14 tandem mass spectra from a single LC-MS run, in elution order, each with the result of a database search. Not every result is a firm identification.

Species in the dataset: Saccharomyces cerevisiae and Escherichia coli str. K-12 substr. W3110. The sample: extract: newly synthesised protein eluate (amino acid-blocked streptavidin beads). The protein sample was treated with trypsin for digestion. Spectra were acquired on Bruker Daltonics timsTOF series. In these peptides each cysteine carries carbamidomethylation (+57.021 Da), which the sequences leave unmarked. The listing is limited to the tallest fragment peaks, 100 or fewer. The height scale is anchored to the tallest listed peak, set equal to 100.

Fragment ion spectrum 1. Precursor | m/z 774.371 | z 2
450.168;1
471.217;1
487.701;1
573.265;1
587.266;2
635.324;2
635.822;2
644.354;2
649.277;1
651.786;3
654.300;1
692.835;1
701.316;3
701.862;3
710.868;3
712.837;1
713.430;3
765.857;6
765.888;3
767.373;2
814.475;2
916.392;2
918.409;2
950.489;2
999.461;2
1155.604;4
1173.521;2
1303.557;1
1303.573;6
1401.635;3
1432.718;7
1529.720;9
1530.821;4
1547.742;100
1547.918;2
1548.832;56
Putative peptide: DSTHGRFDGTVEVK
Est. probability: 0.80
Next best: something unlisted, 0.20
Measured neutral mass: 1546.727 Da
Ions assigned:
  1432.718 y13
  654.300 b6
  916.392 b8
  1173.521 b11
  587.266 b11^2+
  651.786 b12^2+
  1401.635 b13
  701.316 b13^2+
  765.857 p-17^2+
  1547.742 p

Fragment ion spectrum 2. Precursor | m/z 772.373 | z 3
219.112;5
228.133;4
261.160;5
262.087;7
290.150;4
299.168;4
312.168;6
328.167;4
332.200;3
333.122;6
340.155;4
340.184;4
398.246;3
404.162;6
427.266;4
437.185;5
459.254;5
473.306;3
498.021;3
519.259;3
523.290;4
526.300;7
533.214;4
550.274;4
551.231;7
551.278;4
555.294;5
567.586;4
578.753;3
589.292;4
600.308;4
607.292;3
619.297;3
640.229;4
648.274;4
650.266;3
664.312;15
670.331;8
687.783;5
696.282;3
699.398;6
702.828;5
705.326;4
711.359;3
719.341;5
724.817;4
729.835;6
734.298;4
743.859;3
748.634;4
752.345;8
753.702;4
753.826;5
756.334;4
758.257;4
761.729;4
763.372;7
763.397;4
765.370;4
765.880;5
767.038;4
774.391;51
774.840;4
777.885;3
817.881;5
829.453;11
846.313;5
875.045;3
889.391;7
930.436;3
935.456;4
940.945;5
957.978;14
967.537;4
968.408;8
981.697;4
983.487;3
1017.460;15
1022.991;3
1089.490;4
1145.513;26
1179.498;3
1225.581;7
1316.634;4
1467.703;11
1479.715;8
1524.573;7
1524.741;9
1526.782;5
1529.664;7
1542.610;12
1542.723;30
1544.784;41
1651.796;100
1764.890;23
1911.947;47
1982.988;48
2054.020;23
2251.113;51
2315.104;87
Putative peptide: GGM[+15.9949]AAFIPSKDEEHNNQVLNK
Est. probability: 0.99
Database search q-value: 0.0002
Protein's organism: Escherichia coli
Measured neutral mass: 2314.097 Da
Peptide ends: one end was not made by the enzyme
Ions assigned:
  261.160 y2
  473.306 y4
  829.453 y7
  1467.703 y12
  777.885 y13^2+
  1651.796 y14
  1764.890 y15
  1911.947 y16
  1982.988 y17
  2054.020 y18
  262.087 b3
  333.122 b4
  404.162 b5
  551.231 b6
  664.312 b7
  817.881 y14-17^2+
  983.487 y17-17^2+
  533.214 b6-18
  2315.104 p
  290.150 internal AAF
  332.200 internal AFI
  437.185 internal M[+15.9949]AAF

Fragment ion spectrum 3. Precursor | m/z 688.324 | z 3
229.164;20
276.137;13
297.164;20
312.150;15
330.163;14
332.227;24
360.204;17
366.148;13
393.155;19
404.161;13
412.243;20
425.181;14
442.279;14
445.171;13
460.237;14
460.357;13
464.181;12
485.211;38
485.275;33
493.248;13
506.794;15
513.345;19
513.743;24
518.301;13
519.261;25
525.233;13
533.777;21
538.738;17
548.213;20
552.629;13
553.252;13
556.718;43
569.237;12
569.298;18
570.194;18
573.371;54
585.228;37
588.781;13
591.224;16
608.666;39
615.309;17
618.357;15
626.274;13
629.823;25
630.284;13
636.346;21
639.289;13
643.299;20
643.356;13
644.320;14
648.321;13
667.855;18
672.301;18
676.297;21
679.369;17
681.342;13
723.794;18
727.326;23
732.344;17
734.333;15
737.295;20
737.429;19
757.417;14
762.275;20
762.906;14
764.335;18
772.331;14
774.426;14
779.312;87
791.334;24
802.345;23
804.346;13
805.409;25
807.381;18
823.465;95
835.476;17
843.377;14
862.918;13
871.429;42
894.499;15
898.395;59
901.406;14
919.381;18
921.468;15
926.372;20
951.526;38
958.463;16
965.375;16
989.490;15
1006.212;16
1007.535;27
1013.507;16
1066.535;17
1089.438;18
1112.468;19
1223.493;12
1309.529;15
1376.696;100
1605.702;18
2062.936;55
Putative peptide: [+43.0058]-FMGRDEFADGASYLQGKK
Est. probability: 0.80
Next best: something unlisted, 0.20
Measured neutral mass: 2061.950 Da
Ions assigned:
  332.227 y3
  573.371 y5
  823.465 y7
  412.243 y7^2+
  894.499 y8
  951.526 y9
  1066.535 y10
  533.777 y10^2+
  569.298 y11^2+
  871.429 y16^2+
  779.312 b6
  926.372 b7
  556.718 b9^2+
  585.228 b10^2+
  802.345 b14^2+
  442.279 y4-18
  360.204 y6-17^2+
  862.918 y16-17^2+
  762.275 b6-17
  548.213 b9-17^2+
  1223.493 b11-17
  1309.529 b12-18
  737.295 b13-17^2+

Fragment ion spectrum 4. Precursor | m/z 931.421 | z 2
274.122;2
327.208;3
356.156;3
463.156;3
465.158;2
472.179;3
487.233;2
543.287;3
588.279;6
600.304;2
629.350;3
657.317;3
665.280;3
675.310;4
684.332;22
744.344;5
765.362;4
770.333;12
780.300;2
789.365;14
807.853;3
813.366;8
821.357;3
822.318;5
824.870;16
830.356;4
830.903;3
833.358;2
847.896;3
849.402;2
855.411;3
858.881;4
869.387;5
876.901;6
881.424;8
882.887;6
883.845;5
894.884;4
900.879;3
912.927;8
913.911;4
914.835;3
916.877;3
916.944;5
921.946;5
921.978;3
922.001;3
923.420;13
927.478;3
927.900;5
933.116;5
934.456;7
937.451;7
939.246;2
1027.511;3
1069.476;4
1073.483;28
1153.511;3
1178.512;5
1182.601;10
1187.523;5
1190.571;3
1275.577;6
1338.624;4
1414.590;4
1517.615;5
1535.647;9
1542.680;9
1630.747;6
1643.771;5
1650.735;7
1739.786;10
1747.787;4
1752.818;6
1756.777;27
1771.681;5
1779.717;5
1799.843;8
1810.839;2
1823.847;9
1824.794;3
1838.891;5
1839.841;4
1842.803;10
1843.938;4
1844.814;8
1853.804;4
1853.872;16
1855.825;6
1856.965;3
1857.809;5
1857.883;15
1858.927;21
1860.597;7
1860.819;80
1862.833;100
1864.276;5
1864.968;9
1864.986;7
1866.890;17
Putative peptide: NVLCTSNPYESQLHAE
Est. probability: 0.99
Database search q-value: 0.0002
Protein's organism: Escherichia coli
Measured neutral mass: 1860.827 Da
Peptide ends: one end was not made by the enzyme
Ions assigned:
  356.156 y3
  684.332 y6
  813.366 y7
  1073.483 y9
  1187.523 y10
  1535.647 y13
  824.870 y14^2+
  1747.787 y15
  327.208 b3
  487.233 b4
  588.279 b5
  675.310 b6
  789.365 b7
  1178.512 b10
  1643.771 b14
  1517.615 y13-18
  1630.747 y14-18
  869.387 b8-17

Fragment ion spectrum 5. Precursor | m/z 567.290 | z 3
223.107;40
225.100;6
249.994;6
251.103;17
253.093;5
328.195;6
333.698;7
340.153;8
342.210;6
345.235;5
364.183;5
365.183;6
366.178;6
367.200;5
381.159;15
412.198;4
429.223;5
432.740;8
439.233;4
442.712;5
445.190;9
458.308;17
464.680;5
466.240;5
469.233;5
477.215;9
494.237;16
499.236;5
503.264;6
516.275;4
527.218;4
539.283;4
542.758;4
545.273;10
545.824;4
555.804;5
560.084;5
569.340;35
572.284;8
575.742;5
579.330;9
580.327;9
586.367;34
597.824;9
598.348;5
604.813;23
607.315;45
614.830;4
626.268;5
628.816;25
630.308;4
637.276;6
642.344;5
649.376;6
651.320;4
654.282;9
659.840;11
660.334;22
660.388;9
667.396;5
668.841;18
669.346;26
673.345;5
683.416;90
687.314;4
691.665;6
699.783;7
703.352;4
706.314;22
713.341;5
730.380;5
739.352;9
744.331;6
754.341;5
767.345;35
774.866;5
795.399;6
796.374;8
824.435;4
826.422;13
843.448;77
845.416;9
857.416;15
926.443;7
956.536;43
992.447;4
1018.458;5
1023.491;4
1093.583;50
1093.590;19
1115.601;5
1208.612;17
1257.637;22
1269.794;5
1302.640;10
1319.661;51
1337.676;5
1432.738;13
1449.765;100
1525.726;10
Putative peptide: SYLQDHLCPQLIGR
Est. probability: 0.99
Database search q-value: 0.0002
Protein's organism: Escherichia coli
Measured neutral mass: 1698.848 Da
Peptide ends: one end was not made by the enzyme
Ions assigned:
  458.308 y4
  586.367 y5
  683.416 y6
  342.210 y6^2+
  843.448 y7
  956.536 y8
  1093.590 y9
  1208.612 y10
  604.813 y10^2+
  668.841 y11^2+
  1449.765 y12
  251.103 b2
  364.183 b3
  744.331 b6
  857.416 b7
  1525.726 b13
  328.195 y3-17
  569.340 y5-17
  333.698 y6-17^2+
  826.422 y7-17
  1319.661 y11-17
  659.840 y11-18^2+
  660.334 y11-17^2+
  1432.738 y12-17
  223.107 a2
  253.093 internal DH
  366.178 internal DHL
  494.237 internal LQDH
  499.236 internal LCPQ
  669.346 y11^2+ isotope

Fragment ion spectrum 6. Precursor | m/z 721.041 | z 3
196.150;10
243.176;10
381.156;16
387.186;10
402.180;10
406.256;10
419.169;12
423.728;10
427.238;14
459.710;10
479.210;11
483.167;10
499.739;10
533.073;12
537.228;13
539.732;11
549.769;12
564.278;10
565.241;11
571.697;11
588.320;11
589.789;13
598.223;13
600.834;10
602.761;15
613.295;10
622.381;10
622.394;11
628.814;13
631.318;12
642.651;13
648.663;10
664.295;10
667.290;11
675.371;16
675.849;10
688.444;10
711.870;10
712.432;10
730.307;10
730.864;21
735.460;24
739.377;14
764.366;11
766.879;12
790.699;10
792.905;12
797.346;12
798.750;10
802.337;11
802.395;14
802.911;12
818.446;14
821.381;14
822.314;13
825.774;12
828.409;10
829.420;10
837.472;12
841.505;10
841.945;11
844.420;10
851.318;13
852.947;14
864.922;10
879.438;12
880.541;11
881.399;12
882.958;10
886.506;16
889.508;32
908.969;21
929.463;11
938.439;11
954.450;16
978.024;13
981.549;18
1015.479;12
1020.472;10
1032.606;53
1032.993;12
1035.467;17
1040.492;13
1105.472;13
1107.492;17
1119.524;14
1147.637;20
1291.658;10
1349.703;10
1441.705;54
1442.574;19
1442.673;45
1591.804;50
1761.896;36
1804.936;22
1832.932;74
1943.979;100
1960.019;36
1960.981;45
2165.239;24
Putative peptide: SLQAGLNQSDDPAEIAKYLK
Est. probability: 0.99
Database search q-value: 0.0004
Measured neutral mass: 2160.101 Da
Peptide ends: one end was not made by the enzyme
Ions assigned:
  622.394 y5
  1032.606 y9
  1147.637 y10
  1349.703 y12
  739.377 y13^2+
  1591.804 y14
  852.947 y15^2+
  1761.896 y16
  1832.932 y17
  1960.981 y18
  730.864 y13-17^2+
  844.420 y15-17^2+
  1943.979 y18-17

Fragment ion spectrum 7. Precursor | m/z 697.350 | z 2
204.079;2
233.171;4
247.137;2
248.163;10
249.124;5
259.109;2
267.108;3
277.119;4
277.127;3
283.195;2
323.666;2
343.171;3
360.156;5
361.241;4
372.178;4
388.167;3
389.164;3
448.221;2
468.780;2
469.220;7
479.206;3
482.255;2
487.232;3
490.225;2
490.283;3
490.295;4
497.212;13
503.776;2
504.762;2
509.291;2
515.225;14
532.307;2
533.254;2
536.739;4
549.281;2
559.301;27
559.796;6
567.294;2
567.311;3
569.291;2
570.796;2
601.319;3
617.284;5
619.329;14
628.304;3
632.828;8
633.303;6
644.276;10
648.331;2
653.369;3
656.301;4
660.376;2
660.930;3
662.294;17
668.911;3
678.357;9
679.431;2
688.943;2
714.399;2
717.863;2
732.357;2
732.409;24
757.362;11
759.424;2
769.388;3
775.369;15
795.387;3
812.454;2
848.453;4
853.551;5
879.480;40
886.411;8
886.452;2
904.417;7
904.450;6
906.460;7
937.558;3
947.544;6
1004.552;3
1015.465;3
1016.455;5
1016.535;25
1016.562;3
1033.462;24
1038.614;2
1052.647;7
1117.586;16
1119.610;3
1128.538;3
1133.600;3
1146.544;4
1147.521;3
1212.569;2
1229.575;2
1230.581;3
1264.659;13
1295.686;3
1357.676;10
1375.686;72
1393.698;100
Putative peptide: EFTHFLEELTK
Est. probability: 0.99
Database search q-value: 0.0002
Protein's organism: Escherichia coli
Measured neutral mass: 1392.685 Da
Peptide ends: one end was not made by the enzyme
Ions assigned:
  248.163 y2
  361.241 y3
  490.283 y4
  619.329 y5
  732.409 y6
  879.480 y7
  1016.535 y8
  1117.586 y9
  559.301 y9^2+
  1264.659 y10
  632.828 y10^2+
  277.119 b2
  515.225 b4
  662.294 b5
  775.369 b6
  904.417 b7
  1033.462 b8
  1146.544 b9
  601.319 y5-18
  714.399 y6-18
  259.109 b2-18
  360.156 b3-18
  497.212 b4-18
  644.276 b5-18
  757.362 b6-18
  886.411 b7-18
  1015.465 b8-18
  1128.538 b9-18
  1229.575 b10-18
  249.124 a2
  487.232 a4
  1393.698 p
  372.178 internal LEE
  533.254 internal FTHF
  1230.581 b10-18 isotope

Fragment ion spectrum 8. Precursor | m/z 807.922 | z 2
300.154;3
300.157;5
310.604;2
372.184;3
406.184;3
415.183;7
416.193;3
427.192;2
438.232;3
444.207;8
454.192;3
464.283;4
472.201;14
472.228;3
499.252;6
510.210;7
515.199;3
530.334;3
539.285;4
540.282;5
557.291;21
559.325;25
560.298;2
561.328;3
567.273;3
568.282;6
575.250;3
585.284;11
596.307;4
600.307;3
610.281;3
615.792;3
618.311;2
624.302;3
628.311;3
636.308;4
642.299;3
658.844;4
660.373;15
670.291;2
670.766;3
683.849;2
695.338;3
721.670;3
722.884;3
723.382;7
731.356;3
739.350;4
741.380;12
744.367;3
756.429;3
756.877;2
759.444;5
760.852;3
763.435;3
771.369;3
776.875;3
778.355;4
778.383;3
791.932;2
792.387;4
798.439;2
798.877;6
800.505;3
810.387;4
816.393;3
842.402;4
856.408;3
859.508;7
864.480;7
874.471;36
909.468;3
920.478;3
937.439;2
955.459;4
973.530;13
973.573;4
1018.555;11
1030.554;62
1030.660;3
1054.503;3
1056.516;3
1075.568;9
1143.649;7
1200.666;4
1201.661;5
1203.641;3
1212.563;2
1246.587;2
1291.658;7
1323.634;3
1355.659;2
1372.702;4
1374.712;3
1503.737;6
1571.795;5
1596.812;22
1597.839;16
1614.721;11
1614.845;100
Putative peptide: IEGDGIGVDVTPAMLK
Est. probability: 0.99
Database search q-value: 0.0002
Protein's organism: Escherichia coli
Measured neutral mass: 1613.829 Da
Peptide ends: one end was not made by the enzyme
Ions assigned:
  559.325 y5
  660.373 y6
  759.444 y7
  874.471 y8
  973.530 y9
  1030.554 y10
  1143.649 y11
  1200.666 y12
  1372.702 y14
  300.154 b3
  415.183 b4
  472.201 b5
  585.284 b6
  642.299 b7
  741.380 b8
  856.408 b9
  955.459 b10
  1056.516 b11
  1355.659 b14
  454.192 b5-18
  567.273 b6-18
  624.302 b7-18
  444.207 a5
  557.291 a6
  1614.845 p
  1201.661 y12 isotope

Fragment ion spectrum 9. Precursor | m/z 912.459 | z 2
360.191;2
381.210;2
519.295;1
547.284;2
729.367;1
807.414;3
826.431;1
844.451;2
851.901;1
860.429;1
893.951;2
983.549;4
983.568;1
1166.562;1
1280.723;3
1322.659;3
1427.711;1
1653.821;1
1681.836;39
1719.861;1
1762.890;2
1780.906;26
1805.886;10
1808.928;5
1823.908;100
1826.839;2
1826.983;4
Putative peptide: [+43.0058]-VPYVGVDKDNLAEFSK
Est. probability: 0.35
Next best: something unlisted, 0.65
Measured neutral mass: 1822.903 Da
Ions assigned:
  381.210 y3
  1166.562 y10
  1322.659 y12
  1681.836 y15
  1823.908 p
  360.191 internal PYV

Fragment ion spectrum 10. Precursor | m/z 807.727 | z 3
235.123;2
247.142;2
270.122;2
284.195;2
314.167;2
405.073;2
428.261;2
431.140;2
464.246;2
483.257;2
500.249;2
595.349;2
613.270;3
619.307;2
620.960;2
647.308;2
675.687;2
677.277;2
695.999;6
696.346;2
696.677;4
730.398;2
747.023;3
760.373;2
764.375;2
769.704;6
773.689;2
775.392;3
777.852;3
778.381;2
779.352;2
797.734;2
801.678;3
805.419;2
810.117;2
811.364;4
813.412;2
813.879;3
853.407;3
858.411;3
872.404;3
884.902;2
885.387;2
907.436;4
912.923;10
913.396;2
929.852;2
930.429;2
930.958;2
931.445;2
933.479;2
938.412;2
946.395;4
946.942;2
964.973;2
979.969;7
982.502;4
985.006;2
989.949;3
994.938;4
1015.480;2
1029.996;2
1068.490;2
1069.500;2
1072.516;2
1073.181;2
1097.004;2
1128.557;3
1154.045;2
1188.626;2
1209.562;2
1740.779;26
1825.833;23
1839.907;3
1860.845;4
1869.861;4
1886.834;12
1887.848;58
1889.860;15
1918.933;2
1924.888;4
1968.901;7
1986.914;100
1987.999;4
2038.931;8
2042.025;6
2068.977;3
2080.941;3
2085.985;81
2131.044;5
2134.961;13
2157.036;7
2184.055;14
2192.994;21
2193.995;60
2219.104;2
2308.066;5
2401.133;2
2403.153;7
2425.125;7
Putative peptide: none found
Measured neutral mass: 2420.159 Da

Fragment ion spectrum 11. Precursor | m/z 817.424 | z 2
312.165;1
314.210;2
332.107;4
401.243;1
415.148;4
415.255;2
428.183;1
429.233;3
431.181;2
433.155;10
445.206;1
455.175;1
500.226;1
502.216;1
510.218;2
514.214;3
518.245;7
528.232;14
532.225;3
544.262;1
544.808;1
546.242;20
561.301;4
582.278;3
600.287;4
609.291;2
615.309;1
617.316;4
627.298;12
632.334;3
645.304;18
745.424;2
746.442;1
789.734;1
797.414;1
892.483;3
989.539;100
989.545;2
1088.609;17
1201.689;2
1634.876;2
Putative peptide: TDDTLVPFLAGETVR
Est. probability: 0.99
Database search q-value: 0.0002
Protein's organism: Escherichia coli
Measured neutral mass: 1632.833 Da
Peptide ends: one end was not made by the enzyme
Ions assigned:
  561.301 y5
  632.334 y6
  745.424 y7
  892.483 y8
  989.539 y9
  1088.609 y10
  544.808 y10^2+
  1201.689 y11
  332.107 b3
  433.155 b4
  546.242 b5
  645.304 b6
  544.262 y5-17
  615.309 y6-17
  415.148 b4-18
  528.232 b5-18
  627.298 b6-18
  518.245 a5
  617.316 a6
  429.233 internal DTLV

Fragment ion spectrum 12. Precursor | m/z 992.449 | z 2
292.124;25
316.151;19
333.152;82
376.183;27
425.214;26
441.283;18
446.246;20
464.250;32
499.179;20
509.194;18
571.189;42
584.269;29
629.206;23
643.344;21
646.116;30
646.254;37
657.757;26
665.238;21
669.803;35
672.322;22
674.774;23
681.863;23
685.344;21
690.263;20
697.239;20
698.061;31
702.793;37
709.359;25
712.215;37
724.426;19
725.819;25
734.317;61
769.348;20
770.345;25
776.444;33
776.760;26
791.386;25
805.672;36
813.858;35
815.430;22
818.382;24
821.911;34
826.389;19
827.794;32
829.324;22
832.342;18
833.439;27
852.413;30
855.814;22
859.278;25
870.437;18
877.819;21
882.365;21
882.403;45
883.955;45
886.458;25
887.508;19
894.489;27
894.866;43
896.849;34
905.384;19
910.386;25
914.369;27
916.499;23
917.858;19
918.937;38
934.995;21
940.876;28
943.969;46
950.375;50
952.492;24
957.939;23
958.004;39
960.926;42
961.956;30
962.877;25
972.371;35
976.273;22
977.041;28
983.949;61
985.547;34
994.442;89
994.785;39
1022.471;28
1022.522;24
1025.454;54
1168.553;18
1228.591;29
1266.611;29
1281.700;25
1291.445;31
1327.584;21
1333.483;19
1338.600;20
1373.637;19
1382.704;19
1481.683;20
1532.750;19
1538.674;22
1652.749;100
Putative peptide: YGYDISGPATNAQEAIQW
Est. probability: 0.65
Next best: something unlisted, 0.35
Measured neutral mass: 1982.883 Da
Ions assigned:
  333.152 y2
  446.246 y3
  1228.591 y11
  499.179 b4
  1025.454 b10
  1338.600 b13
  1538.674 b15
  983.949 p-17^2+

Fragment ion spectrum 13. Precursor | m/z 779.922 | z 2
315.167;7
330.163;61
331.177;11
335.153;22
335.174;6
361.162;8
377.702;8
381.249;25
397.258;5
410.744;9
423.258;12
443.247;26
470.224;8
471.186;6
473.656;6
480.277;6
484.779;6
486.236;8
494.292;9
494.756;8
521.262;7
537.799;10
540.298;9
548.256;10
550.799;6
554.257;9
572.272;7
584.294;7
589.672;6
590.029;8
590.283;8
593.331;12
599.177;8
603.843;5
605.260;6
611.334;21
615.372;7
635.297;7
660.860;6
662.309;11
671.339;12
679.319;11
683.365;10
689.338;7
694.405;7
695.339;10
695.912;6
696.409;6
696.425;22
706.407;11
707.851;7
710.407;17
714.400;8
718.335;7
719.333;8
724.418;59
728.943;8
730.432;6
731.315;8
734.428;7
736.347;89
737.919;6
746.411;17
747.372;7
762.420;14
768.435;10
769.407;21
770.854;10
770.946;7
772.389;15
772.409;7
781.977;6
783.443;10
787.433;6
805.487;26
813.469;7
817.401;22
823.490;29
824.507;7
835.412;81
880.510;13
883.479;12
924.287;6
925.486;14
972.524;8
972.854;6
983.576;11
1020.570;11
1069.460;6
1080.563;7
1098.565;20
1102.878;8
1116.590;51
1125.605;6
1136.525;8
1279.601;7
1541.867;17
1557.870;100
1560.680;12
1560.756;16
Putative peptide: SLELPAIVGTGSVTSQ
Est. probability: 0.99
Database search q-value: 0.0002
Protein's organism: Escherichia coli
Measured neutral mass: 1557.829 Da
Peptide ends: one end was not made by the enzyme
Ions assigned:
  335.153 y3
  521.262 y5
  679.319 y7
  736.347 y8
  835.412 y9
  1116.590 y12
  330.163 b3
  443.247 b4
  540.298 b5
  611.334 b6
  724.418 b7
  823.490 b8
  880.510 b9
  1125.605 b12
  718.335 y8-18
  817.401 y9-18
  1098.565 y12-18
  593.331 b6-18
  706.407 b7-18
  805.487 b8-18
  1020.570 b11-18
  696.425 a7
  315.167 internal VGTG
  381.249 internal PAIV

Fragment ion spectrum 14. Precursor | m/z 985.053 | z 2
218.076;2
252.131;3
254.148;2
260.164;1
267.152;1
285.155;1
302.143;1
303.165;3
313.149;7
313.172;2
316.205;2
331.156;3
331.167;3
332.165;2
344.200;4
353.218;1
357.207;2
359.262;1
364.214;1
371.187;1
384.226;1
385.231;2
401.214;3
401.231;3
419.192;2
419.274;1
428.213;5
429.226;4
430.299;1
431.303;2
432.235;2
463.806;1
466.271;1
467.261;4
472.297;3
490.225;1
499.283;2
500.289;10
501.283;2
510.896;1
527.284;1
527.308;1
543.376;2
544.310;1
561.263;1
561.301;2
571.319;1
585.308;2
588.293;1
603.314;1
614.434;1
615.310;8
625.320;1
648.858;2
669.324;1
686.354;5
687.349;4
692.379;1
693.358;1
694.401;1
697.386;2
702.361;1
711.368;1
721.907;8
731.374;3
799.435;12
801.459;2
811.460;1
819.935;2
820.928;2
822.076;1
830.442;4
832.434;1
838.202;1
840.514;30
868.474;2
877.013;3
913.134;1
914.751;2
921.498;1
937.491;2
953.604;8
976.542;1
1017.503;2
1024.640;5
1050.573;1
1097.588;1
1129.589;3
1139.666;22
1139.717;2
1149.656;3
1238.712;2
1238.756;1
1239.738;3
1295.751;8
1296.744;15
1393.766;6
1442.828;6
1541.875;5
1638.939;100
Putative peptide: [+43.0058]-SSIPVFGVDALPEALALVK
Est. probability: 0.90
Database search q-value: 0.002
Protein's organism: Escherichia coli
Measured neutral mass: 1968.091 Da
Ions assigned:
  359.262 y3
  430.299 y4
  543.376 y5
  614.434 y6
  840.514 y8
  953.604 y9
  1024.640 y10
  1139.666 y11
  1238.756 y12
  1295.751 y13
  1442.828 y14
  721.907 y14^2+
  1541.875 y15
  1638.939 y16
  218.076 b2
  331.156 b3
  428.213 b4
  527.284 b5
  731.374 b7
  830.442 b8
  1129.589 b11
  811.460 y16-17^2+
  313.149 b3-18
  303.165 a3
  499.283 a5
  976.542 p-17^2+
  401.214 internal PVFG
  419.192 internal FGVD
  500.289 internal PVFGV
  615.310 internal PVFGVD